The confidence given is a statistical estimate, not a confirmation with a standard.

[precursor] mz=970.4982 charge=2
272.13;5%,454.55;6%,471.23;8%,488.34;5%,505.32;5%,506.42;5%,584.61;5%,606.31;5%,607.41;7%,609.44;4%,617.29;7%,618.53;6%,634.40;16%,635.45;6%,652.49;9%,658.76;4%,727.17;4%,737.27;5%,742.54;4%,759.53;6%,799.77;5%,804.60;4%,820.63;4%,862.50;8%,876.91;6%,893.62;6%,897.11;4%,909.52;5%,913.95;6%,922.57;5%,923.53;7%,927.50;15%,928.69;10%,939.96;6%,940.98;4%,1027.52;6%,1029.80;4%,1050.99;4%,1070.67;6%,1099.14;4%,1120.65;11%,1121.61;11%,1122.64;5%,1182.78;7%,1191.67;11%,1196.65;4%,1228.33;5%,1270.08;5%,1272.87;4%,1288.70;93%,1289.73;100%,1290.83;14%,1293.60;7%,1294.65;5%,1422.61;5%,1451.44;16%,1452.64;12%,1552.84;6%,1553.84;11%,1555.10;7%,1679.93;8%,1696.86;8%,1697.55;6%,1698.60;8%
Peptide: TDK(+43.01)TYPAGFMDIISIPK - 65% / (+43.01)-TDKTYPAGFMDIISIPK - 20% / something else - 15%
Same sequence; the site is what is uncertain.
Source protein: 40S ribosomal protein S4 (CFC21_005863, A0A9R1DL88)
Neutral mass: 1938.982 Da
Assigned peaks (best match): 1288.70: y12+ | 634.40: b5-H2O+ | 1191.67: y11+ | 1120.65: y10+ | 652.49: y6-H2O+ | 862.50: y15++ | 1696.86: b15+ | 1679.93: b15-NH3+ | 471.23: b4-H2O+ | 635.45: b5-H2O+ M+1 | 1552.84: y14+

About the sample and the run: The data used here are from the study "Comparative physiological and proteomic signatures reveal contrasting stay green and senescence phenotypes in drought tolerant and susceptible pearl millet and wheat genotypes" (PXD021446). The study's record names Triticum aestivum and [Pennisetum] glaucum subsp. monodii. The sample: extract: total protein, SDS-PAGE pre-fractionated, in-gel tryptic digest. The digest was prepared with trypsin. Mass spectrometer: LTQ Orbitrap Elite. Fragmentation method: CID. Fragment tolerance: 0.5 m/z.